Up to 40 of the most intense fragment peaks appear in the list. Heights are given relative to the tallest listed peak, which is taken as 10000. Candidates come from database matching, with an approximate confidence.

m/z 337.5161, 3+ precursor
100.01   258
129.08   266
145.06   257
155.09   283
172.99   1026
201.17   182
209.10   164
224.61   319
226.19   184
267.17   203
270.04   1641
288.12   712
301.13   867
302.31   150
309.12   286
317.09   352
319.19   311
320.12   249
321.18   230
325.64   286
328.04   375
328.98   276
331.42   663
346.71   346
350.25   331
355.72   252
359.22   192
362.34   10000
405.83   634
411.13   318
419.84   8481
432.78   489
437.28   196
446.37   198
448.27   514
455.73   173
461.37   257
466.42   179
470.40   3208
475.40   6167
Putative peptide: ATDFKFPGK (confident, 99%)
Modified residues: none
Formula: C48H71N11O13
Monoisotopic mass: 1009.5233 Da
Precursor error: +3.1 ppm
Matched intensity: 67%
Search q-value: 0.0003
Order taken from the database: F4-K5, P7-G8
Fragment annotation:
100.01   258 [?]
129.08   266 [?]
145.06   257 [?]
155.09   283 [b2-H2O]
172.99   1026 [b2]
201.17   182 [?]
209.10   164 [?]
224.61   319 [y4^2]
226.19   184 [?]
267.17   203 [?]
270.04   1641 [b3-H2O]
288.12   712 [b3]
301.13   867 [y3]
302.31   150 [?]
309.12   286 [?]
317.09   352 [?]
319.19   311 [?]
320.12   249 [?]
321.18   230 [?]
325.64   286 [?]
328.04   375 [?]
328.98   276 [?]
331.42   663 [?]
346.71   346 [?]
350.25   331 [?]
355.72   252 [b6^2]
359.22   192 [?]
362.34   10000 [y6^2]
405.83   634 [?]
411.13   318 [?]
419.84   8481 [y7^2]
432.78   489 [b8^2]
437.28   196 [?]
446.37   198 [?]
448.27   514 [y4]
455.73   173 [?]
461.37   257 [?]
466.42   179 [?]
470.40   3208 [y8^2]
475.40   6167 [?]

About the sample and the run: The digesting enzyme was trypsin. Peptides were fragmented with CID and the spectra were recorded on LTQ Orbitrap. Fragment tolerance: 0.5 m/z.